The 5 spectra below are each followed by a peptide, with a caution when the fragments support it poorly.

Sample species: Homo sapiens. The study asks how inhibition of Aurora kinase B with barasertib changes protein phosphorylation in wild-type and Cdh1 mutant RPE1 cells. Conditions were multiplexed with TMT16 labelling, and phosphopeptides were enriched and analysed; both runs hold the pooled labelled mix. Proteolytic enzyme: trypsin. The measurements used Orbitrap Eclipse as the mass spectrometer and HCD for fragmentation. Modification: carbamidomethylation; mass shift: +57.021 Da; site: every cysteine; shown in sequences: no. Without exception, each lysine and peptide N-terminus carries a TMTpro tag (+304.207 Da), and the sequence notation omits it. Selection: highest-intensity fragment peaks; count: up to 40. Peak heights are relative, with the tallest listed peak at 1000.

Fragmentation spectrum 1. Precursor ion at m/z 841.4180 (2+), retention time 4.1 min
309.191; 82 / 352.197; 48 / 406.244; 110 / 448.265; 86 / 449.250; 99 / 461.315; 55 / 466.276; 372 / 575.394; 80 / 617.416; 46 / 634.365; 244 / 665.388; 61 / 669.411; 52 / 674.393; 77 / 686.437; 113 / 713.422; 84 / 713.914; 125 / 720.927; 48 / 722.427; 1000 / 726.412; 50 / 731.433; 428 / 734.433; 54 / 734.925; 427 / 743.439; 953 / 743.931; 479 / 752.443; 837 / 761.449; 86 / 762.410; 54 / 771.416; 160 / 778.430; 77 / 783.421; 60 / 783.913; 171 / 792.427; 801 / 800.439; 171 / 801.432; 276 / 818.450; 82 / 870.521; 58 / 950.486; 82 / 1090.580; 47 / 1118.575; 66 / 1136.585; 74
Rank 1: RRS[Phospho]PS[Phospho]PAPPPR [almost certain]
Marked peaks:
- 466.276: y4
- 634.365: y6
- 461.315: b1
- 617.416: b2
- 352.197: y3-NH3
- 448.265: y4-H2O
- 449.250: y4-NH3
- 800.439: y8-H3PO4
- 686.437: b3-H3PO4
- 950.486: b5-H3PO4
- 1118.575: b7-H3PO4
- 792.427: prec-H3PO4(2+)

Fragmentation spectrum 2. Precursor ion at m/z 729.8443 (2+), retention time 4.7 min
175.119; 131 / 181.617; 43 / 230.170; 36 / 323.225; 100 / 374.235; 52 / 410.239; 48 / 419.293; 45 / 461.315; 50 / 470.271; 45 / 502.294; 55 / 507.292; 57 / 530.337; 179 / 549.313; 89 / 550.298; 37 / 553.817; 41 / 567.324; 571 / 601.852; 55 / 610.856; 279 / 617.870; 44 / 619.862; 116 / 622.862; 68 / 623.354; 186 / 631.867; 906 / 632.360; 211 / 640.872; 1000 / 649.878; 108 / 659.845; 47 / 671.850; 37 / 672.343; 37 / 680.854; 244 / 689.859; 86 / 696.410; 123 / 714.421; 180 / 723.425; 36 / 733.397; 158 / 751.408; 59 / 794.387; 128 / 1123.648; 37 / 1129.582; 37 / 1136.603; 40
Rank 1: RS[Phospho]PS[Phospho]PPPTR [almost certain]
Marked peaks:
- 175.119: y1
- 470.271: y4
- 567.324: y5
- 461.315: b1
- 549.313: y5-H2O
- 550.298: y5-NH3
- 733.397: y7-H3PO4
- 530.337: b2-H3PO4
- 794.387: b4-H3PO4
- 680.854: prec-H3PO4(2+)

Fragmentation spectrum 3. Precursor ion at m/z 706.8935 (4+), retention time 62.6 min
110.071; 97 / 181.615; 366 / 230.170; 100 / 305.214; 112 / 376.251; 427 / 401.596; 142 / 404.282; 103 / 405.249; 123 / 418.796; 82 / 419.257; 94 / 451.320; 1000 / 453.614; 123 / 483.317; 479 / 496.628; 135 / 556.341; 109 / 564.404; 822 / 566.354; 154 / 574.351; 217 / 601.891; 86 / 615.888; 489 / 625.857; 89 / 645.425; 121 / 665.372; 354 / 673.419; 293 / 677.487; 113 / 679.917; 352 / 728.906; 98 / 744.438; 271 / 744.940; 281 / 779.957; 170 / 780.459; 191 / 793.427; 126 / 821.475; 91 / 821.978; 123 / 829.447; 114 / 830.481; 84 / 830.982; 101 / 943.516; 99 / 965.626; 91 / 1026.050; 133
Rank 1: VKEPS[Phospho]VQEATSTSDILK [almost certain]
Marked peaks:
- 451.320: y1
- 564.404: y2
- 677.487: y3
- 404.282: b1
- 418.796: b2(2+)
- 965.626: b3
- 483.317: b3(2+)
- 728.906: b7(2+)
- 793.427: b8(2+)
- 566.354: b5-H3PO4(2+)
- 615.888: b6-H3PO4(2+)
- 679.917: b7-H3PO4(2+)
- 744.438: b8-H3PO4(2+)
- 779.957: b9-H3PO4(2+)
- 830.481: b10-H3PO4(2+)
- 305.214: whole tag
- 744.940: b8-H3PO4(2+)+i
- 780.459: b9-H3PO4(2+)+i
- 830.982: b10-H3PO4(2+)+i

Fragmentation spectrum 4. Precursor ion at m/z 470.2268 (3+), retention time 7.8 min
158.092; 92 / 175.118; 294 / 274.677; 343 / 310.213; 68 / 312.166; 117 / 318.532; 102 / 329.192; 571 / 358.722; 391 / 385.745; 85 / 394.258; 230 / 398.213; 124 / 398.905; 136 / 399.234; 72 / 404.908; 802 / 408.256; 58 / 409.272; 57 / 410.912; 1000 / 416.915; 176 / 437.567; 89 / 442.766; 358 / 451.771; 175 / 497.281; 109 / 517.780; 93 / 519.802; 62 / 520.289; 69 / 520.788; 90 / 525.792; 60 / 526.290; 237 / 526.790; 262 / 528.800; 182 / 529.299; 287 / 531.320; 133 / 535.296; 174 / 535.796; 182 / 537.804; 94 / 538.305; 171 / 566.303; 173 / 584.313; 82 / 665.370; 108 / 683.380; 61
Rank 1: SRVS[Phospho]VS[Phospho]PGR [more likely than not]; else S[Phospho]RVSVS[Phospho]PGR [less likely]
These differ only in where the modification sits.
Marked peaks (top candidate):
- 175.118: y1
- 329.192: y3
- 274.677: b2(2+)
- 158.092: y1-NH3
- 312.166: y3-NH3
- 398.213: y4-H3PO4
- 497.281: y5-H3PO4
- 531.320: b2-NH3
- 358.722: b4-H3PO4(2+)
- 408.256: b5-H3PO4(2+)
- 437.567: prec-H3PO4(3+)

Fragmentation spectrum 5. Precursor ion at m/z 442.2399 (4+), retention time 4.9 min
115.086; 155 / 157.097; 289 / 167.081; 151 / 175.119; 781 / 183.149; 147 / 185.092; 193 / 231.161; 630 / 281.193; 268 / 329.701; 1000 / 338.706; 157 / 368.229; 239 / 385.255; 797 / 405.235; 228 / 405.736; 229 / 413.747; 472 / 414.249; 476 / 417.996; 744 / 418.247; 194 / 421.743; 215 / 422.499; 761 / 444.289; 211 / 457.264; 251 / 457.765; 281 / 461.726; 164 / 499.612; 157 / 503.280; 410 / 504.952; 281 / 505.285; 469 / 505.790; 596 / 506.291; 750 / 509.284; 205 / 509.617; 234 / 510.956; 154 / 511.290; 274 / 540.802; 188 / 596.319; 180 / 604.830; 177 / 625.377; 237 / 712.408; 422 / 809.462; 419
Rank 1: RQS[Phospho]PSPSTRPIR [almost certain]
Marked peaks:
- 175.119: y1
- 385.255: y3
- 413.747: y7(2+)
- 457.264: y8(2+)
- 505.790: y9(2+)
- 231.161: b1(2+)
- 368.229: y3-NH3
- 625.377: y5-NH3
- 712.408: y6-NH3
- 809.462: y7-NH3
- 405.235: y7-NH3(2+)
- 329.701: b3-H3PO4(2+)
- 421.743: b5-H3PO4(2+)
- 461.726: b5-H2O(2+)
- 157.097: int. PS-CO
- 167.081: int. PS-H2O
- 185.092: int. PS
- 405.736: y7-NH3(2+)+i
- 414.249: y7(2+)+i
- 457.765: y8(2+)+i
- 506.291: y9(2+)+i